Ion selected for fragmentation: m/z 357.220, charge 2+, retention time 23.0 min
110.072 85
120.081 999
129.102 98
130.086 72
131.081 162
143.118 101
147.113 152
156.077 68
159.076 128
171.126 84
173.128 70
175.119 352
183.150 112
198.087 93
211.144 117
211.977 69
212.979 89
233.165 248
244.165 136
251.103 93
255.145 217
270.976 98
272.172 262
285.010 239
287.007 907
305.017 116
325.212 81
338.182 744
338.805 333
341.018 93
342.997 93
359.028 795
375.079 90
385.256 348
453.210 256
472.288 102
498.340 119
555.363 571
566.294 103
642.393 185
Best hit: ASGLLPR 99%
Modifications: none
Theoretical neutral mass: 712.4232 Da
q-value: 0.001
Protein: dTDP-4-dehydrorhamnose 3,5-epimerase (rmlC, P9WH11)
Location: 182-188
Species: Mycobacterium tuberculosis
Observed mass: 712.425 Da
Residues the ladder does not order: none
What each peak is:
131.081 a2
159.076 b2
175.119 y1
198.087 b3-H2O
255.145 y2-NH3
272.172 y2
385.256 y3
498.340 y4
555.363 y5
642.393 y6

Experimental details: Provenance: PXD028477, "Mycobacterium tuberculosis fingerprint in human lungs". The study covers Homo sapiens and Mycobacterium tuberculosis H37Rv. Sample details: material: exhaled breath condensate; extract: total protein, trypsin digest. Digest: trypsin. Instrument | Q Exactive HF-X.